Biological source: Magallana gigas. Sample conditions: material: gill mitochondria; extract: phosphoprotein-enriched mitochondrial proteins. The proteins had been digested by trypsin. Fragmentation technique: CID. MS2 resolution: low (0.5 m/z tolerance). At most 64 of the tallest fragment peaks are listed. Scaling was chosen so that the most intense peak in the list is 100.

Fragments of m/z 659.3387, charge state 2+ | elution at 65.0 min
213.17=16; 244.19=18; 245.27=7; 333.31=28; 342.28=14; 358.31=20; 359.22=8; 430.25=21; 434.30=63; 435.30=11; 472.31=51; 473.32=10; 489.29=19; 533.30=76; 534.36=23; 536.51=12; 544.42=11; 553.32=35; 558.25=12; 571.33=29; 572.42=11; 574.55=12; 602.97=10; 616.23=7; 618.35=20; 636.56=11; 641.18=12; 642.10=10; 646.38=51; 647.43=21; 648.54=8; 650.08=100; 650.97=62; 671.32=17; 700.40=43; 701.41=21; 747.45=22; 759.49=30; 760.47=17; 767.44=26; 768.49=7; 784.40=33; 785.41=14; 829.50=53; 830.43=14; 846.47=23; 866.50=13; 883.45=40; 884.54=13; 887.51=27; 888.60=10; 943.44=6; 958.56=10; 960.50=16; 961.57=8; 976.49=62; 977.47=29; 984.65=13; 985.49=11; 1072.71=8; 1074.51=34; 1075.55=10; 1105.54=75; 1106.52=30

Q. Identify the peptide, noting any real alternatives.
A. LVEFEEVNNPK
Probability: 99%

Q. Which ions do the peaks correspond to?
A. 213.17 b_2, 244.19 y_2, 342.28 b_3, 358.31 y_3, 472.31 y_4, 473.32 y_4 iso1, 489.29 b_4, 553.32 y_9^2, 571.33 y_5, 572.42 y_5 iso1, 602.97 y_10^2, 618.35 b_5, 650.08 p-H2O^2, 700.40 y_6, 701.41 y_6 iso1, 747.45 b_6, 829.50 y_7, 830.43 y_7 iso1, 846.47 b_7, 943.44 b_8-NH3, 960.50 b_8, 961.57 b_8 iso1, 976.49 y_8, 977.47 y_8 iso1, 1074.51 b_9, 1075.55 b_9 iso1, 1105.54 y_9, 1106.52 y_9 iso1

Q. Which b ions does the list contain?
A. b2, b3, b4, b5, b6, b7, b8 and b9.